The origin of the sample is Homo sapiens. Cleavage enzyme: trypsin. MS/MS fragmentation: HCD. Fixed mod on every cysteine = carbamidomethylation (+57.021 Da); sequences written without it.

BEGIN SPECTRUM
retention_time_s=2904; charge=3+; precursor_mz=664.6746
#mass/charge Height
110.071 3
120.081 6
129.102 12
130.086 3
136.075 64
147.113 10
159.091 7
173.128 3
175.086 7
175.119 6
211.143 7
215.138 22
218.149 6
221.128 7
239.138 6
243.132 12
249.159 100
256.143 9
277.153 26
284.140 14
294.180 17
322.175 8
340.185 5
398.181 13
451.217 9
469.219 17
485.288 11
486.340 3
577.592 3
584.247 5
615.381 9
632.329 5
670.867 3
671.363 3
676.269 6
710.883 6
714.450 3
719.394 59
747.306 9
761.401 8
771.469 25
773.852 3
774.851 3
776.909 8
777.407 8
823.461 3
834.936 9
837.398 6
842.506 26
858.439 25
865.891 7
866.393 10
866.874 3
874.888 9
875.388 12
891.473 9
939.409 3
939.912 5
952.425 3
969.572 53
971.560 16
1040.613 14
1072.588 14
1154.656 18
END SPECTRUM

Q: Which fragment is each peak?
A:
y1-H2O: 129.102
y1-NH3: 130.086
immonium Y: 136.075
y1: 147.113
immonium W: 159.091
y2: 218.149
a2: 249.159
internal PW-CO: 256.143
b2: 277.153
internal PW: 284.140
internal PWN: 398.181
internal PWNA: 469.219
y9++: 485.288
y12++: 670.867
y12++ isotope: 671.363
y13-NH3++: 710.883
y13++: 719.394
y14++: 776.909
y14++ isotope: 777.407
y15++: 858.439
b7: 952.425
y9: 969.572
y10: 1040.613
y11: 1154.656

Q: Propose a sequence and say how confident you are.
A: YIYDPWNAPEGIQKVAK
Match probability: 99%